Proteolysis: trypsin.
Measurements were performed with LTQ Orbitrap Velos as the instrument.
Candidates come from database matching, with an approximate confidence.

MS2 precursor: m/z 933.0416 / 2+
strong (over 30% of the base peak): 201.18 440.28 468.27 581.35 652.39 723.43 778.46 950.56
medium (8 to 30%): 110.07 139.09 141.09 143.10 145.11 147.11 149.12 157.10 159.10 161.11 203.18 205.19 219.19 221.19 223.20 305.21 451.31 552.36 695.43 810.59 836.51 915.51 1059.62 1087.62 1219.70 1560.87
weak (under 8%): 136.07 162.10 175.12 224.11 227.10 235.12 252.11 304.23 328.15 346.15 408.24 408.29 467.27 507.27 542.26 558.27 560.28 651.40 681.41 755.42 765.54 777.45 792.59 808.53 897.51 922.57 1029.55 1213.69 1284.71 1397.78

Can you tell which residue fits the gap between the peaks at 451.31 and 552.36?
Observed 101.05, residue mass 101.05, matched to threonine (T).

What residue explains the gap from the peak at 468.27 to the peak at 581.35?
The gap comes to 113.08. The residue that fits is leucine or isoleucine (L/I), residue mass 113.08.

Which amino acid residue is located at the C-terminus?
It is lysine (K).

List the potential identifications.
(itraq8)-YLAALNHPETK(itraq8)
Estimated probability: 99%

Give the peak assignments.
- Imm-H, 110.07
- Imm-Y, 136.07
- int. NH-CO, 224.11
- int. PE, 227.10
- int. NH, 252.11
- tag ion, 305.21
- int. PET, 328.15
- a1, 440.28
- y1, 451.31
- b1, 468.27
- y2, 552.36
- b2, 581.35
- b3, 652.39
- y3, 681.41
- a4, 695.43
- b4, 723.43
- y4, 778.46
- b5, 836.51
- y5-H2O, 897.51
- y5, 915.51
- b6, 950.56
- y6, 1029.55
- b7, 1087.62
- y8, 1213.69
- y9, 1284.71
- y10, 1397.78

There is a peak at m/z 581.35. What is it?
What appears at m/z 581.35 is b2, namely the first 2 residues (YL), charge 1+.